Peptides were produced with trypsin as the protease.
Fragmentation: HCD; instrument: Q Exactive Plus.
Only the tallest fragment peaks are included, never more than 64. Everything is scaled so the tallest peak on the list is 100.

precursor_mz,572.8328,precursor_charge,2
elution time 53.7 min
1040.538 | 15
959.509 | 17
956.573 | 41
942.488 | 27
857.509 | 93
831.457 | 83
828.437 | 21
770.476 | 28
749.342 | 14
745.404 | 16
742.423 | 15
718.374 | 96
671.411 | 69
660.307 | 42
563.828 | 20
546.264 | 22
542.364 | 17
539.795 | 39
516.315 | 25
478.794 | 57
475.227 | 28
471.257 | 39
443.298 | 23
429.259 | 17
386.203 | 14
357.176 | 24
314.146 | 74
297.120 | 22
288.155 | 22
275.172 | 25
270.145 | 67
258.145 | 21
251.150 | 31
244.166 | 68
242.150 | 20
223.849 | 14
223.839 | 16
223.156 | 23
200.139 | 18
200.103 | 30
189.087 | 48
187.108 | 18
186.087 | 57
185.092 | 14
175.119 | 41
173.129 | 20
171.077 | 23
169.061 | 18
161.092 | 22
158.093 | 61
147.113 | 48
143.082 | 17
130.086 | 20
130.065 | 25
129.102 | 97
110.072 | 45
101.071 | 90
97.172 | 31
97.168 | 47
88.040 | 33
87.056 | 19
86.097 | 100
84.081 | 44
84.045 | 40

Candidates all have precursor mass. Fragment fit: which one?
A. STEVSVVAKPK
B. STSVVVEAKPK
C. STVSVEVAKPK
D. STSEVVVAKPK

C = STVSVEVAKPK. Ion types: b and y; matched: 7 for A, 8 for B, 12 for C and 7 for D.

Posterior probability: 0.99
Identified fragments: immonium E-H2O = 84.05 | immonium K-NH3 = 84.08 | y1-H2O = 129.10 | y1-NH3 = 130.09 | y1 = 147.11 | a2 = 161.09 | b2-H2O = 171.08 | b2 = 189.09 | y2 = 244.17 | b3-H2O = 270.15 | b3 = 288.16 | b4-H2O = 357.18 | y8^2 = 429.26 | y4 = 443.30 | y9^2 = 478.79 | y5 = 542.36 | precursor-H2O^2 = 563.83 | y6 = 671.41 | y7 = 770.48 | y8 = 857.51 | y9 = 956.57